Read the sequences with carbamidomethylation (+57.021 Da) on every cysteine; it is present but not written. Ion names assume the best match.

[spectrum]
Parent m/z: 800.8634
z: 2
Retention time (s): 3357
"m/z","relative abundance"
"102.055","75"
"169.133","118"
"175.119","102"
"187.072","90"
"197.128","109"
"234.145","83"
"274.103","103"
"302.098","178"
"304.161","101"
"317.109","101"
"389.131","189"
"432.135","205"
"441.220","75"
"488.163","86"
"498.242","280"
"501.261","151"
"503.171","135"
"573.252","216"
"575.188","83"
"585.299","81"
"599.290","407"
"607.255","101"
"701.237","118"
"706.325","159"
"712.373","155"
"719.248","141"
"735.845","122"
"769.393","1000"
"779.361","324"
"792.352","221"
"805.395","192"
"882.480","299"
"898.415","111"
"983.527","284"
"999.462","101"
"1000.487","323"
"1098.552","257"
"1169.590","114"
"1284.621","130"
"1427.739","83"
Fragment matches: {"769.393": "y7", "599.290": "y5", "882.480": "y8", "983.527": "y9", "498.242": "y4", "1098.552": "y10", "792.352": "parent-17^2", "432.135": "b4", "302.098": "internal GED", "712.373": "y6", "719.248": "b7", "503.171": "b5", "1284.621": "y12", "735.845": "y14^2", "701.237": "b7-18", "1169.590": "y11", "175.119": "y1", "304.161": "y2", "317.109": "b3", "187.072": "internal GE", "585.299": "y11^2", "102.055": "imm(E)", "441.220": "y3"}
Putative peptide: [Carbamyl]-SGEDADTLGLTGHER
Estimated probability: 90%
Mods: carbamylation on the N-terminus | Chemical formula: C63H101N21O28 | Monoisotopic mass: 1599.7125 Da | Error: -0.2 ppm | Intensity explained: 65% | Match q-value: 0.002 | Order taken from the database: G2-E3

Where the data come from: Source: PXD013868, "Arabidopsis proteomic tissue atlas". The sample material stems from Arabidopsis thaliana. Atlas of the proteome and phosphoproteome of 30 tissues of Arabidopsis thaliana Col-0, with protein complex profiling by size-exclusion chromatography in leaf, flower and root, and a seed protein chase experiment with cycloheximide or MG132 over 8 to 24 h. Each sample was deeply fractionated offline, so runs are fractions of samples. Sample conditions: strain: Columbia-0; genotype: wild type. Proteolysis: trypsin. Spectra were recorded on Q Exactive HF using HCD fragmentation.